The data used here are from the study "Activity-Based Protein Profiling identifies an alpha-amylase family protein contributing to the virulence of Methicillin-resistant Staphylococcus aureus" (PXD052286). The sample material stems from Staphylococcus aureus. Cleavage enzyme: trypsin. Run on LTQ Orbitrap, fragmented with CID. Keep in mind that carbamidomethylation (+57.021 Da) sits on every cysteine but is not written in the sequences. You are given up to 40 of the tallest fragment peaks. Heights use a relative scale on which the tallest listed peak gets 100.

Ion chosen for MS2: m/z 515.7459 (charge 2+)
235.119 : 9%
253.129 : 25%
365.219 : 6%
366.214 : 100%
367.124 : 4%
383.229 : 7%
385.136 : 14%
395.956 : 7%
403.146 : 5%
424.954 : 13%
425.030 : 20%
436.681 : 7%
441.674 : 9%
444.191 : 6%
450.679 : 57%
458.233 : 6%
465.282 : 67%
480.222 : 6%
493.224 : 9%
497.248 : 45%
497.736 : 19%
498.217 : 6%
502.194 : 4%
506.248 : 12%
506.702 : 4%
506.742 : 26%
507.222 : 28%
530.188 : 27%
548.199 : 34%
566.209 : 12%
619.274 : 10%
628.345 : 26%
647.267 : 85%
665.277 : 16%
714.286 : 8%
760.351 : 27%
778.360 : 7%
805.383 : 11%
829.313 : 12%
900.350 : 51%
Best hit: EGDTYVIPH
Conf.: very high, 99%
Not ruled out: none
PTMs: none
Mass error: +0.5 ppm
Explained intensity: 53%
Bonds covered: 4 of 8
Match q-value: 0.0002
Protein: Glutamine--fructose-6-phosphate aminotransferase [isomerizing] (glmS, P64227)
Protein positions: 551-559
Cleavage: one end was not made by the enzyme
Order not shown by the fragments: E1-T4, P8-H9
Peak identities:
235.119 → y2-H2O
253.129 → y2
366.214 → y3
385.136 → b4-H2O
403.146 → b4
465.282 → y4
506.742 → p-H2O²⁺
548.199 → b5-H2O
566.209 → b5
628.345 → y5
647.267 → b6-H2O
665.277 → b6
760.351 → b7-H2O
778.360 → b7